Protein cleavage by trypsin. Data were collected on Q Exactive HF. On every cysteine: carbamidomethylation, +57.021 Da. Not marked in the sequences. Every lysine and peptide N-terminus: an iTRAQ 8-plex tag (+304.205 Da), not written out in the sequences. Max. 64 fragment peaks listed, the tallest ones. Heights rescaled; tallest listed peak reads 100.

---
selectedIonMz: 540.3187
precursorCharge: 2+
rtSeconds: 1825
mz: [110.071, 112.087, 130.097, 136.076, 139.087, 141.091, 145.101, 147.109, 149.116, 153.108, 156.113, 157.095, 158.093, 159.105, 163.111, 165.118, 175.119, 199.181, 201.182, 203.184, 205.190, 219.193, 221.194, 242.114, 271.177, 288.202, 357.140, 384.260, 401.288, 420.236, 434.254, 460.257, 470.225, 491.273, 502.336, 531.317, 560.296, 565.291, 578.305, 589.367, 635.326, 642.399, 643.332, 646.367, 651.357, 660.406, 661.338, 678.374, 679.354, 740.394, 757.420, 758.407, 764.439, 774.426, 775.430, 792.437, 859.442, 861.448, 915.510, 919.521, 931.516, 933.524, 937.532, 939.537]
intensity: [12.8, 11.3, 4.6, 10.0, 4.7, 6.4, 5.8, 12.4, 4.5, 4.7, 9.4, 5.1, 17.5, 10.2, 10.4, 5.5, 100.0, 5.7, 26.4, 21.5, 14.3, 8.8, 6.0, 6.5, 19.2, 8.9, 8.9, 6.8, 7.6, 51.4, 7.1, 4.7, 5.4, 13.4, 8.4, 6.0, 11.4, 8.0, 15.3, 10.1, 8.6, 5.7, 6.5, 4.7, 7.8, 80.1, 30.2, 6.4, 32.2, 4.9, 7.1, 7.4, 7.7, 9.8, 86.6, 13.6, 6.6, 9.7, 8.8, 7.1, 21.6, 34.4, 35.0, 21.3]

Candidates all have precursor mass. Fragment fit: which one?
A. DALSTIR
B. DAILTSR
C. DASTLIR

C

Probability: 99%
Marked peaks: 175.119 (y1); 288.202 (y2); 401.288 (y3); 502.336 (y4); 589.367 (y5); 660.406 (y6); 420.236 (b1); 491.273 (b2); 578.305 (b3); 679.354 (b4); 792.437 (b5); 158.093 (y1-NH3); 271.177 (y2-NH3); 384.260 (y3-NH3); 642.399 (y6-H2O); 560.296 (b3-H2O); 661.338 (b4-H2O); 774.426 (b5-H2O); 651.357 (a4); 764.439 (a5); 531.317 (parent-H2O²⁺); 112.087 (imm(R-NH3))